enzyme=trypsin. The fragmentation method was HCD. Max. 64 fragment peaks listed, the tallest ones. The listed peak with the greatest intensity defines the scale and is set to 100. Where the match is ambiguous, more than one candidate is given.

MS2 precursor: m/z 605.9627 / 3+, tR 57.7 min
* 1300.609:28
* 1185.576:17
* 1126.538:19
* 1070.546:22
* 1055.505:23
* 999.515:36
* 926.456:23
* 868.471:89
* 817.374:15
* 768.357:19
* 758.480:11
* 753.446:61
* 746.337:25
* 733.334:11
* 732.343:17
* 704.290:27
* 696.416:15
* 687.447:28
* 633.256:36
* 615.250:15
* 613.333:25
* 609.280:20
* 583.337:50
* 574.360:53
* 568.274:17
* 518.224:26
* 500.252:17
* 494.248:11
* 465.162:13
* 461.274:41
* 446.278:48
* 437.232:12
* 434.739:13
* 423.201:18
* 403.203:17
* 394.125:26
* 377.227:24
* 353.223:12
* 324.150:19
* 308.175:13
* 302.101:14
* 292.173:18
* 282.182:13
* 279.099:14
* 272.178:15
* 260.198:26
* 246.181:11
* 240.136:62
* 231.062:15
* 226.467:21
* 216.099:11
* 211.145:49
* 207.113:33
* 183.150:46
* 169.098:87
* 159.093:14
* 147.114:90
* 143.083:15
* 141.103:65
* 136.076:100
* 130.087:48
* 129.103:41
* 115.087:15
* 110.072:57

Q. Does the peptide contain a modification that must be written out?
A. Modifications to report: none.

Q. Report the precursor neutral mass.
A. 1814.866 Da, obtained as 3 × (m/z − 1.00728).

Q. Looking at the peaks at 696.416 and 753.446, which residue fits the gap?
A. Measured gap 57.030 versus residue mass 57.021: a match to glycine (G).

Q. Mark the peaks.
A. y1 +K 147.114 | y2 +I 260.198 | y3 +W 446.278 | y4 +H 583.337 | y4++ 292.173 | y5 +L 696.416 | y6 +G 753.446 | y6++ 377.227 | y7 +D 868.471 | y7++ 434.739 | y8 +M 999.515 | y8++ 500.252 | y9 +A 1070.546 | y10 +D 1185.576 | y11 +D 1300.609 | y12++ +Y 732.343 | y15+++ +PAA 568.274 | b2 +LP 211.145 | b3 +A 282.182 | b4 +A 353.223 | b7 +YDD 746.337 | b8 +A 817.374 | y1-H2O 129.103 | y1-NH3 130.087 | a2 183.150 | int. AA-CO 115.087 | int. PA-CO 141.103 | int. AA 143.083 | int. PA 169.098 | int. DD 231.062 | int. PAA 240.136 | int. YD 279.099 | int. DDA 302.101 | int. GLH 308.175 | int. HW 324.150 | int. YDD 394.125 | int. DGLH 423.201 | int. LHW 437.232 | int. AYDD 465.162 | int. PAAYD 518.224 | int. PAAYDD 633.256 | immonium H 110.072 | immonium Y 136.076 | immonium W 159.093

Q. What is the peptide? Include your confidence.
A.
#1 LPAAYDDAMDGLHWIK - 0.99